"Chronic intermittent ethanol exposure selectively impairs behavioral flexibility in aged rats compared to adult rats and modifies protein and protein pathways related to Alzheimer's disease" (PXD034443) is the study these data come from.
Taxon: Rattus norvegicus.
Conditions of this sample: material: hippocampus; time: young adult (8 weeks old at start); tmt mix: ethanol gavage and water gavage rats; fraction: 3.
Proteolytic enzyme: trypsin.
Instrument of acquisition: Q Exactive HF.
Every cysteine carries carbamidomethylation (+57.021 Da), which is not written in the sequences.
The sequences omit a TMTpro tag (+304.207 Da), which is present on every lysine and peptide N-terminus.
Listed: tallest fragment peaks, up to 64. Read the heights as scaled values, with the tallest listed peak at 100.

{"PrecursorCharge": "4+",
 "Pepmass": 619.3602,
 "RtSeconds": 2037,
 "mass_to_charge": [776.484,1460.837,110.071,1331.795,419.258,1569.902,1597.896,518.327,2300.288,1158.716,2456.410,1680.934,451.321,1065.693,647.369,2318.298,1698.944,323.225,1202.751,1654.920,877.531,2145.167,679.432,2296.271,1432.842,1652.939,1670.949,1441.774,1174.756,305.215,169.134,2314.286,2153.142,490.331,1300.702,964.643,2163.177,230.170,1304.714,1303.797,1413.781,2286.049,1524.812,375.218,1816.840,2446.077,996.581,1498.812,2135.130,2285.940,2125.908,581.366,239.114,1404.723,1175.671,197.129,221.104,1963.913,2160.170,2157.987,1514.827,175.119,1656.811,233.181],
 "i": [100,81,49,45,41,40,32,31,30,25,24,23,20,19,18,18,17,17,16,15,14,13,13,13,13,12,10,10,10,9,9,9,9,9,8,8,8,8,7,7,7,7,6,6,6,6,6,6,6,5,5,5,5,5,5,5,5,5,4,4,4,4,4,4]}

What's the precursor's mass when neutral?
The expression (m/z − 1.00728) × 4 evaluates to 2473.412 Da.

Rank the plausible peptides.
  KAGVTHEEHTPVEK 0.99

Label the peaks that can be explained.
| m/z | ion |
|---|---|
| 110.071 | imm. H |
| 169.134 | int(PV-CO) |
| 197.129 | int(PV) |
| 221.104 | int(TH-H2O) |
| 239.114 | int(TH) |
| 305.215 | whole tag |
| 451.321 | y1 |
| 679.432 | y3 |
| 776.484 | y4 |
| 877.531 | y5 |
| 964.643 | b4 |
| 996.581 | y6-H2O |
| 1065.693 | b5 |
| 1174.756 | a6 |
| 1202.751 | b6 |
| 1303.797 | a7 |
| 1331.795 | b7 |
| 1432.842 | a8 |
| 1460.837 | b8 |
| 1569.902 | a9 |
| 1597.896 | b9 |
| 1670.949 | a10 |
| 1680.934 | b10-H2O |
| 1698.944 | b10 |

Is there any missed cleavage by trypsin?
n = 1; after K1.

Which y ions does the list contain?
y1, y3, y4 and y5.

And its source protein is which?
Chimaerin (Chn2, A6K0U4), residues 179 to 192.

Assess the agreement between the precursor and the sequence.
Against the calculated m/z of 619.3600, the error is +0.3 ppm.